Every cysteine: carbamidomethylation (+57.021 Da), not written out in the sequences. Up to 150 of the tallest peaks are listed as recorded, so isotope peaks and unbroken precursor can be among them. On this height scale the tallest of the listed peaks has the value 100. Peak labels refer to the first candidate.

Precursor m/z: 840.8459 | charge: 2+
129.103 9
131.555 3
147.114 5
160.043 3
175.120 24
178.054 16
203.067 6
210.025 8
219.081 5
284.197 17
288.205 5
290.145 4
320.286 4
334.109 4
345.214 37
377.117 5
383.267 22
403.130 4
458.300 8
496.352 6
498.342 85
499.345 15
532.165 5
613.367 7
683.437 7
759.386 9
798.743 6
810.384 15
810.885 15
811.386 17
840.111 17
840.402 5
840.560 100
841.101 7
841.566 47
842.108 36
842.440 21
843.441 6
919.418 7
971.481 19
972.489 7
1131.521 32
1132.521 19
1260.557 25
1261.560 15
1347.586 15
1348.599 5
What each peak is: y1 = 175.120, y2 = 288.205, y4 = 498.342, y5 = 613.367, y8 = 971.481, y9 = 1131.521, y10 = 1260.557, y11 = 1347.586, b2 = 203.067, b3 = 334.109, b4-H2O = 403.130, b5-H2O = 532.165, int(MS) = 219.081, int(SEC) = 377.117, y4+i = 499.345, y8+i = 972.489, y9+i = 1132.521, y10+i = 1261.560, y11+i = 1348.599
Match: SDMSECENDDPLLR (prob. 99%)
Modifications: only the fixed ones | Molecular formula: C65H105N19O29S2 | Precursor error: +0.3 ppm | Bonds covered: 9 of 13 | From protein: Kinesin-like protein KIF14 (KIF14, Q15058) | Residues: 42-55 | Observed mass: 1679.677 Da

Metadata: Sample from Homo sapiens. Recorded for this sample: treatment: SP1 motif DNA; method: label-free; reduction/alkylation: DTT and iodoacetamide. The proteins underwent trypsin digestion. Fragmented using HCD.